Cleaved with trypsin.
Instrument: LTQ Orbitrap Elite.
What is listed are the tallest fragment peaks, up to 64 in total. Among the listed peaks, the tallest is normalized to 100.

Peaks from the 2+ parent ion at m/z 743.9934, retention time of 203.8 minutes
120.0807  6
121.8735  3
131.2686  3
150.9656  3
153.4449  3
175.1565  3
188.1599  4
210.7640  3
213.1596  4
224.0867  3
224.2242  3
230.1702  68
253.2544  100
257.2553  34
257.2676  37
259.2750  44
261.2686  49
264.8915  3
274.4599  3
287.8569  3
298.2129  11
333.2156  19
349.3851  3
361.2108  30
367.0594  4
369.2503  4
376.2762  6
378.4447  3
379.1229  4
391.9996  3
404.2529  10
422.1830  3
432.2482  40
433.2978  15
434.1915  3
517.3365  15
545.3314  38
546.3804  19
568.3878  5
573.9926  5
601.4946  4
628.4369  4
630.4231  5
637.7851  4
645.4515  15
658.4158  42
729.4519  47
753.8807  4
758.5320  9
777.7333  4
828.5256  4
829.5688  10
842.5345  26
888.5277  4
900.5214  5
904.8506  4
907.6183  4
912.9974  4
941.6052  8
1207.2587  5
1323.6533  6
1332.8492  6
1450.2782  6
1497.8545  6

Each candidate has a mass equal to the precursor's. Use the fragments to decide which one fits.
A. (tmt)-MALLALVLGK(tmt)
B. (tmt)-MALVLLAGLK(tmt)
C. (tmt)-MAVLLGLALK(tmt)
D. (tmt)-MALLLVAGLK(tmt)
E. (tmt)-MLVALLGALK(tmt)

The peptide is (tmt)-MALLALVLGK(tmt) (A). A count of matched b and y ions gives 13 for A, 6 for B, 3 for C, 8 for D and 2 for E.

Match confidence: very high, 99%
Fragment matches: y1 +K(tmt) (376.2762), y2 +G (433.2978), y3 +L (546.3804), y4 +V (645.4515), y5 +L (758.5320), y6 +A (829.5688), b1 +(tmt)-M (361.2108), b2 +A (432.2482), b3 +L (545.3314), b4 +L (658.4158), b5 +A (729.4519), b6 +L (842.5345), b7 +V (941.6052), a1 (333.2156), a2 (404.2529), a3 (517.3365), a4 (630.4231), int. LV (213.1596), int. ALL (298.2129), int. ALLA (369.2503), cleaved tag (230.1702)